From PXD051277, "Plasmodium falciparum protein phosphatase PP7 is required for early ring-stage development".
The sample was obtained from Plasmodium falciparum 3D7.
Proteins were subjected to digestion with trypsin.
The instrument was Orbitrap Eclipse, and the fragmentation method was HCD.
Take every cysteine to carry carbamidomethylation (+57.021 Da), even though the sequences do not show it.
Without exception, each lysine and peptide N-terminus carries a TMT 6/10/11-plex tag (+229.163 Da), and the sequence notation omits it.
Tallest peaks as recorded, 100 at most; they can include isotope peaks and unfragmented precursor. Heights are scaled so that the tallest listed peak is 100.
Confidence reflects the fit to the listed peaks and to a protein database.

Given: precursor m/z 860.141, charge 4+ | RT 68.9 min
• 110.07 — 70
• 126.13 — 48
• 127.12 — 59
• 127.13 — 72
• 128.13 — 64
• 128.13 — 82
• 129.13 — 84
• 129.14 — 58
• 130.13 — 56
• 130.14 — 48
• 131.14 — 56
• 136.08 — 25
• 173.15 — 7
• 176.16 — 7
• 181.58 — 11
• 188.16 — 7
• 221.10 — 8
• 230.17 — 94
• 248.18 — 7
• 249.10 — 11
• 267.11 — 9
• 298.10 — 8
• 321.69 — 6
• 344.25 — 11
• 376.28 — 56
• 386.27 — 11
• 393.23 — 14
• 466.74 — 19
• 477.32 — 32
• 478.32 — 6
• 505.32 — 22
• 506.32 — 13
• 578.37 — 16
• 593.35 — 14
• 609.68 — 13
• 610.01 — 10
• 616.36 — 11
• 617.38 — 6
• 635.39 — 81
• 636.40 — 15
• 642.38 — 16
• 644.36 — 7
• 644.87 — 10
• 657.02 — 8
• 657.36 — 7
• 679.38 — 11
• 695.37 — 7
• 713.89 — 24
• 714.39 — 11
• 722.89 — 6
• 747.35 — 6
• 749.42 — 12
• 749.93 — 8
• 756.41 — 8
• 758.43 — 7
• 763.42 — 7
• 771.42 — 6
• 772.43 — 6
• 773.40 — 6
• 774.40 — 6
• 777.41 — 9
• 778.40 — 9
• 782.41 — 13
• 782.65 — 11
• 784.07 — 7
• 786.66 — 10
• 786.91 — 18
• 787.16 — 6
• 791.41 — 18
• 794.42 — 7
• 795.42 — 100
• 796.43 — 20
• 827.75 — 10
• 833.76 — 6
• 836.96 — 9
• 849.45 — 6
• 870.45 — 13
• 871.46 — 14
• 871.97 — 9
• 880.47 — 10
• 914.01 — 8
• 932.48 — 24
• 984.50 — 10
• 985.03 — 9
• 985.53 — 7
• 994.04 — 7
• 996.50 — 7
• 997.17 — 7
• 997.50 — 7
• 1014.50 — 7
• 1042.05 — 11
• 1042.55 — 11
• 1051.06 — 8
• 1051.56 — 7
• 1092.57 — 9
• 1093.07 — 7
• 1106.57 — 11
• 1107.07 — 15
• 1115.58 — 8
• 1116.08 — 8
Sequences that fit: {"REEETKGS(+79.97)S(+79.97)VFS(+79.97)INNEHCGTTK": "70%"}
Observed mass: 3436.535 Da
Matched peaks: 110.07 -> immonium H | 126.13 -> reporter ion | 127.12 -> reporter ion | 127.13 -> reporter ion | 128.13 -> reporter ion | 128.13 -> reporter ion | 129.13 -> reporter ion | 129.14 -> reporter ion | 130.13 -> reporter ion | 130.14 -> reporter ion | 131.14 -> reporter ion | 230.17 -> cleaved tag | 249.10 -> internal EH-H2O | 267.11 -> internal EH | 298.10 -> internal HC | 376.28 -> y1 | 386.27 -> b1 | 466.74 -> y6^2 | 477.32 -> y2 | 478.32 -> y2 isotope | 578.37 -> y3 | 616.36 -> b6^2 | 617.38 -> y4-H2O | 635.39 -> y4 | 636.40 -> y4 isotope | 644.36 -> b3 | 644.87 -> b7^2 | 679.38 -> b8-H3PO4^2 | 773.40 -> b4 | 774.40 -> b4 isotope | 777.41 -> y5-H2O | 778.40 -> y5-NH3 | 795.42 -> y5 | 796.43 -> y5 isotope | 932.48 -> y6